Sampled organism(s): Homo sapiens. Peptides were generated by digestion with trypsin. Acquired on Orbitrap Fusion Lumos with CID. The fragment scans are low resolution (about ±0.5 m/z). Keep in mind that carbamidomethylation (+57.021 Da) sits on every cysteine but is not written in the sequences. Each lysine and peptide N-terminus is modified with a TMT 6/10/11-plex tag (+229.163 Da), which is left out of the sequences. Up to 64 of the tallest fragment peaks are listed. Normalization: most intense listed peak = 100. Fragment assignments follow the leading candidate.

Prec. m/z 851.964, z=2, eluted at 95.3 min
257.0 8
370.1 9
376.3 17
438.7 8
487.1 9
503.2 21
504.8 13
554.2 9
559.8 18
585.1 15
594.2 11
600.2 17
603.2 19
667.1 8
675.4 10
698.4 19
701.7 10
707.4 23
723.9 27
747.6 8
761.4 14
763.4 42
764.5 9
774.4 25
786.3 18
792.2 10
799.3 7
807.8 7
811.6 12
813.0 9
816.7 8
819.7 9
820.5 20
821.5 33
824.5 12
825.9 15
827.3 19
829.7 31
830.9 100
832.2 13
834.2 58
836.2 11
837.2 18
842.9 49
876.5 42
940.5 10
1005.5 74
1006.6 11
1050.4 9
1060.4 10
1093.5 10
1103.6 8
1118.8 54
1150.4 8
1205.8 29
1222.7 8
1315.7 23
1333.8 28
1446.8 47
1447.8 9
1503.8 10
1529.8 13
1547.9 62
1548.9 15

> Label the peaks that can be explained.
y(2) at 257.0, y(3) at 370.1, y(6) at 698.4, y(8) at 940.5, y(9) at 1103.6, b(3) at 600.2, b(4) at 763.4, b(5) at 876.5, b(6) at 1005.5, b(7) at 1118.8, b(8) at 1205.8, b(9) at 1333.8, b(10) at 1446.8, b(11) at 1547.9, b(9)-H2O at 1315.7, b(11)-H2O at 1529.8, parent-H2O++ at 842.9, b(4) 13C at 764.5, b(6) 13C at 1006.6, b(10) 13C at 1447.8, b(11) 13C at 1548.9

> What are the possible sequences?
EQLYLELSQLTH
How sure: 0.99

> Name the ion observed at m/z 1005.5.
The m/z 1005.5 peak is b(6), meaning the first 6 residues (EQLYLE), charge 1+.